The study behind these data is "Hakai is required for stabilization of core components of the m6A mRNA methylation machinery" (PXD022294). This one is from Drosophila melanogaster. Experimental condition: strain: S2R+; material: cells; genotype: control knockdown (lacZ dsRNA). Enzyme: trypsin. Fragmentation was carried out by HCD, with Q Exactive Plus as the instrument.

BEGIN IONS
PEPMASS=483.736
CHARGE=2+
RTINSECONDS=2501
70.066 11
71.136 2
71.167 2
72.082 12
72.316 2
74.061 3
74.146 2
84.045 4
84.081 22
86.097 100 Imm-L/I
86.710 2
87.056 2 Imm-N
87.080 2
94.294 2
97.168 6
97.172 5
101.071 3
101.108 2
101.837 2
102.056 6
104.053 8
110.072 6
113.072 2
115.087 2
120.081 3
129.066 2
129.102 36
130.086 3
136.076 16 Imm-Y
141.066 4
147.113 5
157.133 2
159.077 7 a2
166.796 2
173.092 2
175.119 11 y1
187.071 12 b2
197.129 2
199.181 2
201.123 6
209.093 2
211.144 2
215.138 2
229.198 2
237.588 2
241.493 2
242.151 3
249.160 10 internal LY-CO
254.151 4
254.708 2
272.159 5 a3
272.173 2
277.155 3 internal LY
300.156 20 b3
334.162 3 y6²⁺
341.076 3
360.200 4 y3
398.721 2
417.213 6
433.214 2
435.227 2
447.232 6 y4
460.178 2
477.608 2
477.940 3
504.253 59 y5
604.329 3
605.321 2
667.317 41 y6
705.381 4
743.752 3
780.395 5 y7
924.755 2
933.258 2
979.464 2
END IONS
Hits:
#1 ADLYGSANR: 99%
Chemical formula: C40H63N13O15
Protein's organism: Drosophila melanogaster
Order not shown by the fragments: A1-D2, A7-N8